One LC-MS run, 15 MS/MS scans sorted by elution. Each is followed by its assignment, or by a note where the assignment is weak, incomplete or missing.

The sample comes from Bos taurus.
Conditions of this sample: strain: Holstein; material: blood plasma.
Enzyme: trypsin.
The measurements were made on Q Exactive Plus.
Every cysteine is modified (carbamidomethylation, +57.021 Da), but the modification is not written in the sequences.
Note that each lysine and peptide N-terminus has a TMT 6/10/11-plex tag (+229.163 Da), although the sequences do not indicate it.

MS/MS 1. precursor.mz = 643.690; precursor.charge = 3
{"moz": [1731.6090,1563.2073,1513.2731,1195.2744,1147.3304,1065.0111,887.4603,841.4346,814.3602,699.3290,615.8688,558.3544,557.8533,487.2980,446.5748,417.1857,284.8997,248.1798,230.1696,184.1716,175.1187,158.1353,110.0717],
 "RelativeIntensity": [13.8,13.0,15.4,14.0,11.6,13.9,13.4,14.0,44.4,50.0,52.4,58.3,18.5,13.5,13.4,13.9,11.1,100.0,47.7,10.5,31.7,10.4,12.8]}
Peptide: unknown

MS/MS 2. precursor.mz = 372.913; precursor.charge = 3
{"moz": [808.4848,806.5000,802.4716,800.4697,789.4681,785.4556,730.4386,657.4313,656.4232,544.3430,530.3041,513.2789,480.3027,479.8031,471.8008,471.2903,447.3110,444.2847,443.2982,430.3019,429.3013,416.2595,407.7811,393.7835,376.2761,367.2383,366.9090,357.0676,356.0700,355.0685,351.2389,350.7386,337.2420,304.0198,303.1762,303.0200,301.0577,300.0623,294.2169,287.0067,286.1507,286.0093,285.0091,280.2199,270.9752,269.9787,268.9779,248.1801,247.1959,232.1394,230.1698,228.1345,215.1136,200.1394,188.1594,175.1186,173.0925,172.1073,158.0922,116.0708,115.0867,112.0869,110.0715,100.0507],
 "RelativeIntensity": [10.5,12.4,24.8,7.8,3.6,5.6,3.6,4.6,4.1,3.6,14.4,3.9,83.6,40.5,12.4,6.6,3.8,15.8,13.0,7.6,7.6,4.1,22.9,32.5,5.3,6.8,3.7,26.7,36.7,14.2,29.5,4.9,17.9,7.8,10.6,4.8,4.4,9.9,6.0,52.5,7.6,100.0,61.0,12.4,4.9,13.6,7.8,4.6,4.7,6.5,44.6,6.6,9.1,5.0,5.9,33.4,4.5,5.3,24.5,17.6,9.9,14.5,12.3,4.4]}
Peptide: GKGIAGR (confidence 0.45); KGGIAGR (confidence 0.15)
The peaks leave doubt about the order of one residue pair.
Annotation for the leading candidate: 112.0869: Imm-R-NH3 | 158.0922: y(1)-NH3+ | 175.1186: y(1)+ | 215.1136: y(2)-NH3+ | 230.1698: tag ion | 232.1394: y(2)+ | 286.1507: y(3)-NH3+ | 303.1762: y(3)+ | 351.2389: b(3)++ | 366.9090: precursor-H2O+++ | 367.2383: precursor-NH3+++ | 407.7811: b(4)++ | 416.2595: y(4)+ | 443.2982: b(5)++

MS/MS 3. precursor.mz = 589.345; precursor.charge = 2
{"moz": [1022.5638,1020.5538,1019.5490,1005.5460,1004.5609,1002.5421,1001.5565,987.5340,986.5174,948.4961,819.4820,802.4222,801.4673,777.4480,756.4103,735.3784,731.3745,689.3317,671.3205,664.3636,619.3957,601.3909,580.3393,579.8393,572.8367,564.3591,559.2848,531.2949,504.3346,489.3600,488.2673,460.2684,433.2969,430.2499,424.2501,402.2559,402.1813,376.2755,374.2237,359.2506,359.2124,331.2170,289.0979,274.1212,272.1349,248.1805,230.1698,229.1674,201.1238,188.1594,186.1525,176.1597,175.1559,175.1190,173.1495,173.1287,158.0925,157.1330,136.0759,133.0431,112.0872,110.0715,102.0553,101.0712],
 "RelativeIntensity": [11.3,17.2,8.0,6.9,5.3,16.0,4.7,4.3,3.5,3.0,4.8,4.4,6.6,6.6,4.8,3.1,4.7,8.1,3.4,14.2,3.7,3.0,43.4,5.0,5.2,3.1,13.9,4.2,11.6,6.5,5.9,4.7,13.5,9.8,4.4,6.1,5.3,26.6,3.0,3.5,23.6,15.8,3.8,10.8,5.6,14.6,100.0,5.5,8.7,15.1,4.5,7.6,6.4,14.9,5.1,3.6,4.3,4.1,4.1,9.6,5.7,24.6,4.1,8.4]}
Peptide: unidentified

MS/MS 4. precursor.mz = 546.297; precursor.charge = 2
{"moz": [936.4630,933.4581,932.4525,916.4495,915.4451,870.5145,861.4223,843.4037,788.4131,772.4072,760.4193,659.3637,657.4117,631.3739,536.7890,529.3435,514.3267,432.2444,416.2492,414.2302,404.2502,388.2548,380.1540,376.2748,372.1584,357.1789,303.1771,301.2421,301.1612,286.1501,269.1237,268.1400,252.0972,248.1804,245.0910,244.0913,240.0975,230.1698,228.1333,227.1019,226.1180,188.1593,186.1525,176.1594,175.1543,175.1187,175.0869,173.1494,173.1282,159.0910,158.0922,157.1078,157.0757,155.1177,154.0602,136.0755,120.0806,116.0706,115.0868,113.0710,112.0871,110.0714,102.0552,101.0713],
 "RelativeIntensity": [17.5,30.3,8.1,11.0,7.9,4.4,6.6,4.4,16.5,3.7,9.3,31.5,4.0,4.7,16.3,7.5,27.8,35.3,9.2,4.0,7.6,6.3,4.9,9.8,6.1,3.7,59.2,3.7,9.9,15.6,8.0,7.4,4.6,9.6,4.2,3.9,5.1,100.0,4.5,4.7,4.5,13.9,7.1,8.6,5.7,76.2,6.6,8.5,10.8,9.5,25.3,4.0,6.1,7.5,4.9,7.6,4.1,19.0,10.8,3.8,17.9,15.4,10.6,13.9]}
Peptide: no reliable match

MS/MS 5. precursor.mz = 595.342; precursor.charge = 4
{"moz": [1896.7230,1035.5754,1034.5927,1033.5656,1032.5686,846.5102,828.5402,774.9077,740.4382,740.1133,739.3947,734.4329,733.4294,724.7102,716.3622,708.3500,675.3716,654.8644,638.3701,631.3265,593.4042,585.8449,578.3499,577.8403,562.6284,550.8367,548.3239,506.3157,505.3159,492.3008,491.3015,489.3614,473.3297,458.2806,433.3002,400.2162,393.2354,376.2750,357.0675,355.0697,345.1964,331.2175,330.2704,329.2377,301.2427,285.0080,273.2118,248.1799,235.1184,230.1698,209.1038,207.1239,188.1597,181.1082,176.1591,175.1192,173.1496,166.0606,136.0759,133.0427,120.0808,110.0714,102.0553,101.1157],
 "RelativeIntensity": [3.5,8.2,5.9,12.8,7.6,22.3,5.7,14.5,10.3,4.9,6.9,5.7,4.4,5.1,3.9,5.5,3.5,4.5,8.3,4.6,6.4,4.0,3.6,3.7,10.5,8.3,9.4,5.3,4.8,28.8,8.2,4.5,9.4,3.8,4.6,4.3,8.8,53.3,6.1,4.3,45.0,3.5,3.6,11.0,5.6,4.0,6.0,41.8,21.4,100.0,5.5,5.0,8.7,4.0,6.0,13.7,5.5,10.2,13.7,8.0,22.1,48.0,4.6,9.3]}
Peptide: no reliable match

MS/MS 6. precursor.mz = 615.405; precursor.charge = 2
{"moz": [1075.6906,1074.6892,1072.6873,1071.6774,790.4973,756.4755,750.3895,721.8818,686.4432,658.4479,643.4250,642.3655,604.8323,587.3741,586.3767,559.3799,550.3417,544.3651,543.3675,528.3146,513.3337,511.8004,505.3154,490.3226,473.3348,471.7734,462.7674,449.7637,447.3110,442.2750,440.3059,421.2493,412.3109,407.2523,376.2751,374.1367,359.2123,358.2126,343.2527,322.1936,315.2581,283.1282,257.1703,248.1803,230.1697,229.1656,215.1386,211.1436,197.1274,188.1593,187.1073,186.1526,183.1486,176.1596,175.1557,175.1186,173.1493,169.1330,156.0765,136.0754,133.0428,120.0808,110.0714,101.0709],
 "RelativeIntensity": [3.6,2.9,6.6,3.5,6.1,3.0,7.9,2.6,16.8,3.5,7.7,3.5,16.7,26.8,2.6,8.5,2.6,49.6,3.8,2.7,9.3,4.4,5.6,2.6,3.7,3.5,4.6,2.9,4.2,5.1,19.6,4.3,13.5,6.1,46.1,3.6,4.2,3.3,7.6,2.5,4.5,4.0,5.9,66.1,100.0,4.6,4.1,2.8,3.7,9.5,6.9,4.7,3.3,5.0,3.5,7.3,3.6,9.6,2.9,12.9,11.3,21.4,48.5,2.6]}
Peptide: PIFVPAK (confidence 0.50)
Annotation: 120.0808: Imm-F | 230.1697: tag ion | 376.2751: y(1)+ | 412.3109: a(2)+ | 440.3059: b(2)+ | 447.3110: y(2)+ | 544.3651: y(3)+ | 559.3799: a(3)+ | 587.3741: b(3)+ | 658.4479: a(4)+ | 686.4432: b(4)+ | 790.4973: y(5)+

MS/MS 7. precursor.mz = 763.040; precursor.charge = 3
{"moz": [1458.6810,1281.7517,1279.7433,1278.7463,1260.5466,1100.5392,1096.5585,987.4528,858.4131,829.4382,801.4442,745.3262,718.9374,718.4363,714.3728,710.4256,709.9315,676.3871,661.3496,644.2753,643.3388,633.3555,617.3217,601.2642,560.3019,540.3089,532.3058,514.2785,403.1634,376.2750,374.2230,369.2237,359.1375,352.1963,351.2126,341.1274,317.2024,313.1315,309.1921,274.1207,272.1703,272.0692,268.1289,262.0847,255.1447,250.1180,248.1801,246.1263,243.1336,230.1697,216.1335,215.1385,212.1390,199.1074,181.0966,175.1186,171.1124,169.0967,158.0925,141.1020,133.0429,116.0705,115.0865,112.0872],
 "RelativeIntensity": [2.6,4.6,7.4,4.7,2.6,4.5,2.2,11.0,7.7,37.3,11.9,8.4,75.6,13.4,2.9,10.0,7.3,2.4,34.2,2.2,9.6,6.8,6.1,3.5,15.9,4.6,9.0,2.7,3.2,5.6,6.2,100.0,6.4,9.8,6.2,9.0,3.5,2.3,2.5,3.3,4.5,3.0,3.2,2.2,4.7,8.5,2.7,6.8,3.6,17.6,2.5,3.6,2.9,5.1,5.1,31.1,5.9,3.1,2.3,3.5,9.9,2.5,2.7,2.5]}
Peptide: SGWTPAPTCIEITCDPPR (confidence 0.99)
Annotation: 112.0872: Imm-R-NH3 | 133.0429: Imm-C(cam) | 141.1020: internal PA-CO | 158.0925: y(1)-NH3+ | 169.0967: internal PA | 171.1124: internal TP-CO | 175.1186: y(1)+ | 181.0966: internal TP-H2O | 199.1074: internal TP | 215.1385: internal IT | 230.1697: tag ion | 243.1336: internal IE | 246.1263: internal CI-CO | 255.1447: y(2)-NH3+ | 262.0847: internal TC | 272.1703: y(2)+ | 274.1207: internal CI | 317.2024: b(1)+ | 341.1274: internal PTC-H2O | 351.2126: y(3)-H2O+ | 352.1963: y(3)-NH3+ | 359.1375: internal PTC | 369.2237: y(3)+ | 374.2230: b(2)+ | 403.1634: internal CIE | 532.3058: a(3)+ | 560.3019: b(3)+ | 601.2642: internal PTCIE | 633.3555: a(4)+ | 643.3388: b(4)-H2O+ | 644.2753: y(5)+ | 661.3496: b(4)+ | 745.3262: y(6)+ | 801.4442: a(6)+ | 829.4382: b(6)+ | 858.4131: y(7)+ | 987.4528: y(8)+ | 1100.5392: y(9)+ | 1458.6810: y(12)+

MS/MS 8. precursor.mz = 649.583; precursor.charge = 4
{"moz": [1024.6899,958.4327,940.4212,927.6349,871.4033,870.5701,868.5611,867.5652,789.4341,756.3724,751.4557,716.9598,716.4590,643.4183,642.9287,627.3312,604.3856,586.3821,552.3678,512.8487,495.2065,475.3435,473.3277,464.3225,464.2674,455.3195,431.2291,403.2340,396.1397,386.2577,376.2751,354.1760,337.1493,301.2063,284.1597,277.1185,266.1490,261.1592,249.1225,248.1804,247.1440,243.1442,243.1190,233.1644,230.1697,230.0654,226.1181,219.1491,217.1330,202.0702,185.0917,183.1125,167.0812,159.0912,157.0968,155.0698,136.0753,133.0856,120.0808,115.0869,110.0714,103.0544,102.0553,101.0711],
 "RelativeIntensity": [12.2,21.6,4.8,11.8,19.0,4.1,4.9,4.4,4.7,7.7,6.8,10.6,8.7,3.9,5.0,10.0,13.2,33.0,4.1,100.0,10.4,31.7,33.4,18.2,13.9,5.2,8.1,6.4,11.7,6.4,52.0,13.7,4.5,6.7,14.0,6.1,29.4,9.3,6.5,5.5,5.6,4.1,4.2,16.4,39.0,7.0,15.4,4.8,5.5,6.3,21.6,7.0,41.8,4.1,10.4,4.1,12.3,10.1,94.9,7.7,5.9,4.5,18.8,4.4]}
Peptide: AYYEDSPQQVFSAEFEVK (confidence 0.99)
Annotation: 101.0711: Imm-Q | 102.0553: Imm-E | 120.0808: Imm-F | 136.0753: Imm-Y | 230.1697: tag ion | 301.2063: b(1)+ | 354.1760: internal PQQ | 376.2751: y(1)+ | 464.2674: b(2)+ | 475.3435: y(2)+ | 604.3856: y(3)+ | 627.3312: b(3)+ | 751.4557: y(4)+ | 756.3724: b(4)+ | 871.4033: b(5)+ | 940.4212: b(6)-H2O+ | 958.4327: b(6)+

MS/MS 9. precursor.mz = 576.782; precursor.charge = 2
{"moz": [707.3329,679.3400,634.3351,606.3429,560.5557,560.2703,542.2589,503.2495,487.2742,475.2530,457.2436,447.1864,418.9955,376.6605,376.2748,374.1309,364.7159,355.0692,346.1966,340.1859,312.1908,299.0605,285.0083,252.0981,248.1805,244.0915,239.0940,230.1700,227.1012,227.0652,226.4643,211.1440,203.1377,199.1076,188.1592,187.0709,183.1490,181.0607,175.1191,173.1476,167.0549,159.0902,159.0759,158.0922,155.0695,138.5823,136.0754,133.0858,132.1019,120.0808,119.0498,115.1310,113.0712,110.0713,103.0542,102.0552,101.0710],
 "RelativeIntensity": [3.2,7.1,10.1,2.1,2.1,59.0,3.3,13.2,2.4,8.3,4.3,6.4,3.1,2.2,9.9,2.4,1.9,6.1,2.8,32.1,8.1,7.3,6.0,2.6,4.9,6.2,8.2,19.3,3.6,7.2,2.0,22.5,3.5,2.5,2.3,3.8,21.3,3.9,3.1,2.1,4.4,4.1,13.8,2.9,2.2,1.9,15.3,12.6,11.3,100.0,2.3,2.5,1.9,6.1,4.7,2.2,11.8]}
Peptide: no reliable match

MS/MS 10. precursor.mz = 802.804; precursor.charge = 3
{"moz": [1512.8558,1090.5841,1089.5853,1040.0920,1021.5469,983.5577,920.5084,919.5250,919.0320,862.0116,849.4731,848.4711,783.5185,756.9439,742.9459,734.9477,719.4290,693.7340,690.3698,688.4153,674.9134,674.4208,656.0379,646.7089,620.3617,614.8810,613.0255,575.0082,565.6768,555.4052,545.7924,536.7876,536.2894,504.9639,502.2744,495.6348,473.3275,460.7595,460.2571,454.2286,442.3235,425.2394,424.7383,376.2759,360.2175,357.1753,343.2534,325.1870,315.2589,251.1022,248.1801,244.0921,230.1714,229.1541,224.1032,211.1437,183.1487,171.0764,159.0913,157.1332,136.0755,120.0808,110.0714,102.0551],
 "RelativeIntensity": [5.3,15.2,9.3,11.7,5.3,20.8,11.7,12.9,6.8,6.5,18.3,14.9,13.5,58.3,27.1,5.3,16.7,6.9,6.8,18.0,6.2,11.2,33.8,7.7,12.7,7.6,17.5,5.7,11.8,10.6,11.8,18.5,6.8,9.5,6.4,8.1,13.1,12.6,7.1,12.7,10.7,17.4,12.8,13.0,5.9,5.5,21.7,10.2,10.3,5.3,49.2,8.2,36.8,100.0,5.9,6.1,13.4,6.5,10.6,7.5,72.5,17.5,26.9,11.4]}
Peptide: none found

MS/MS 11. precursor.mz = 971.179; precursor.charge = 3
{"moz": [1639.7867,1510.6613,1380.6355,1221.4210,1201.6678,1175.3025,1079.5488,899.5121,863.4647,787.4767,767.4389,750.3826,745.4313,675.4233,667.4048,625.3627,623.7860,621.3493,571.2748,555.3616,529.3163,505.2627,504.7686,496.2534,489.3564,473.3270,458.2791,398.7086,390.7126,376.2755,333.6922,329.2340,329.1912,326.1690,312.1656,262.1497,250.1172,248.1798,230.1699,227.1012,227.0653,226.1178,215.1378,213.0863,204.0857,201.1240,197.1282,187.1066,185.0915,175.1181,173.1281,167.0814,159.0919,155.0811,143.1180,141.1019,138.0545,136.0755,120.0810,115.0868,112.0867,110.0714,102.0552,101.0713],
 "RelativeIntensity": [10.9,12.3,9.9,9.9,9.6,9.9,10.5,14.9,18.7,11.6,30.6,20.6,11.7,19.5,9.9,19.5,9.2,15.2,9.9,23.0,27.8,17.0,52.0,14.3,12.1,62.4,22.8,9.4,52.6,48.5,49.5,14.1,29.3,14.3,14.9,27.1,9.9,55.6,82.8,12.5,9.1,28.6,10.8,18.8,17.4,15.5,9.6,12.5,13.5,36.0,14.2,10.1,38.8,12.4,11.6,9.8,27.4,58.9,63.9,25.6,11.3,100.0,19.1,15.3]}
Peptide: unidentified

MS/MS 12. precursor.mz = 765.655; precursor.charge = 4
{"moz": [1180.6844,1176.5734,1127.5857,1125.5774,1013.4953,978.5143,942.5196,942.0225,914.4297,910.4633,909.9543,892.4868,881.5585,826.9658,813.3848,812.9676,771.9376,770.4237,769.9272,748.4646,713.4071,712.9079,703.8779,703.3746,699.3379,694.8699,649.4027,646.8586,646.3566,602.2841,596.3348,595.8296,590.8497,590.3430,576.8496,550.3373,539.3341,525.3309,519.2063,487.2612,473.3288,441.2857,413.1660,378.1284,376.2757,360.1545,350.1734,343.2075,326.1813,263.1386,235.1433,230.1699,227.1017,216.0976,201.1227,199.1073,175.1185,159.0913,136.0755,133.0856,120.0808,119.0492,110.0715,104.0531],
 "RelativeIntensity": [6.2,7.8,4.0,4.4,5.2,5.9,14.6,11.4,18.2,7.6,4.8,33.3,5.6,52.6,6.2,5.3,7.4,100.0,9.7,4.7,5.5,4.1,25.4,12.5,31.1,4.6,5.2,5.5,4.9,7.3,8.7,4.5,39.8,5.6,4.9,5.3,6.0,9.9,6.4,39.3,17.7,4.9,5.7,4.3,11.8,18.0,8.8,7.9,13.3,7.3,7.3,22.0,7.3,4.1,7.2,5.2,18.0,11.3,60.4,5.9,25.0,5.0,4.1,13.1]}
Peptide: no reliable match
Some peaks fit a peptide that may have been co-isolated: FFKPAMPFDLMVYVTNPDGSPAR/4 at m/z 765.40, with 175.1185: y(1)+ | 343.2075: y(3)+ | 487.2612: y(5)+ | 699.3379: y(7)+ | 813.3848: y(8)+ | 914.4297: y(9)+ | 1013.4953: y(10)+

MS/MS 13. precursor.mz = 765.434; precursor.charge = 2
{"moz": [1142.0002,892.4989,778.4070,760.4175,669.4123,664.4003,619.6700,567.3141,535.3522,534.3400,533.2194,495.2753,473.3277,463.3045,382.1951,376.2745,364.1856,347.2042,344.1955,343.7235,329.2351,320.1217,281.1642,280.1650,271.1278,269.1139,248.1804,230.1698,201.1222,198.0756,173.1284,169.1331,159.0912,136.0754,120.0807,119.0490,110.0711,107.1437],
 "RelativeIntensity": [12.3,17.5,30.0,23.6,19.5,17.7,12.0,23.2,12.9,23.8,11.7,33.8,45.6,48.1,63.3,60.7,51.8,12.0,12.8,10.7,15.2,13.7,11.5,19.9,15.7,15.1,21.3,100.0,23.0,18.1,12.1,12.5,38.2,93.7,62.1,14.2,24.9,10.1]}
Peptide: no reliable match

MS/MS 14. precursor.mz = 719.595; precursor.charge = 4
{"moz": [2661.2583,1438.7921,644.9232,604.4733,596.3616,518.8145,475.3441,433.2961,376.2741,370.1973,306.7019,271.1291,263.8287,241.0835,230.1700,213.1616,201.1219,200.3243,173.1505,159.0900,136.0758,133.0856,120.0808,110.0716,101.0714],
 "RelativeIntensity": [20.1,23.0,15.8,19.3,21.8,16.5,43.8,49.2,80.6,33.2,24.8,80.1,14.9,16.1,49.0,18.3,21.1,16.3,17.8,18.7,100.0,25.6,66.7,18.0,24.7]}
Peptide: no reliable match

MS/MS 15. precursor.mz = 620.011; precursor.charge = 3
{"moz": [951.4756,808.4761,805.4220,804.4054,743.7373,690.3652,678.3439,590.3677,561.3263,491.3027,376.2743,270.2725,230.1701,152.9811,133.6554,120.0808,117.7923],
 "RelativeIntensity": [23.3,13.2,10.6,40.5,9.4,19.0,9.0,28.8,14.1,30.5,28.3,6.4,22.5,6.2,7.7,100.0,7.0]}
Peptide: TVMENFVAFVDK (confidence 0.99)
Annotation: 120.0808: Imm-F | 230.1701: tag ion | 376.2743: y(1)+ | 491.3027: y(2)+ | 561.3263: b(3)+ | 590.3677: y(3)+ | 690.3652: b(4)+ | 804.4054: b(5)+ | 808.4761: y(5)+ | 951.4756: b(6)+